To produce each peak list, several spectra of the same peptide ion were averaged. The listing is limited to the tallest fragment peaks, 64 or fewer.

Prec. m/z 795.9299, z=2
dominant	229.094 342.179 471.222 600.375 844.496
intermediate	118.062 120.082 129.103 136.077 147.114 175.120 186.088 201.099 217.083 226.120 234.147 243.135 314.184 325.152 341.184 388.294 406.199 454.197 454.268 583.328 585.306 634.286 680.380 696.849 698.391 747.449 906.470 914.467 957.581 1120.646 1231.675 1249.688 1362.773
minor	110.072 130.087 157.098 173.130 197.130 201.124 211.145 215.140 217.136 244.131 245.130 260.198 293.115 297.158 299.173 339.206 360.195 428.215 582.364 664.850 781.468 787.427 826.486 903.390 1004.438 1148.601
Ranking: {"(carb)-GQIEYIPFPDKLK": "confident"}
Intensity explained: 80%; Bond coverage: 10 of 12; Protein match: ADP-L-glycero-D-manno-heptose-6-epimerase (hldD, P67910); Position in protein: 257-269; Organism: Escherichia coli; Residues whose order the peaks leave open: G1-Q2, P9-D10
What each peak is:
120.082,Imm-F
129.103,y1-H2O
130.087,y1-NH3
136.077,Imm-Y
147.114,y1
201.099,a2
211.145,internal IP
215.140,internal IE-CO
217.136,internal PF-CO
229.094,b2
243.135,internal IE
244.131,internal DK
245.130,internal PF
260.198,y2
293.115,internal EY
314.184,a3
325.152,b3-NH3
341.184,internal PDK
342.179,b3
388.294,y3
406.199,internal IEY
454.197,b4-NH3
454.268,internal PDKL
471.222,b4
582.364,y5-H2O
585.306,internal PFPDK
600.375,y5
634.286,b5
698.391,internal PFPDKL
747.449,y6
787.427,parent-NH3^2
826.486,y7-H2O
844.496,y7
957.581,y8
1120.646,y9
1231.675,y10-H2O
1249.688,y10
1362.773,y11

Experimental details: Sample origin: Escherichia coli. The experiment used HCD for fragmentation.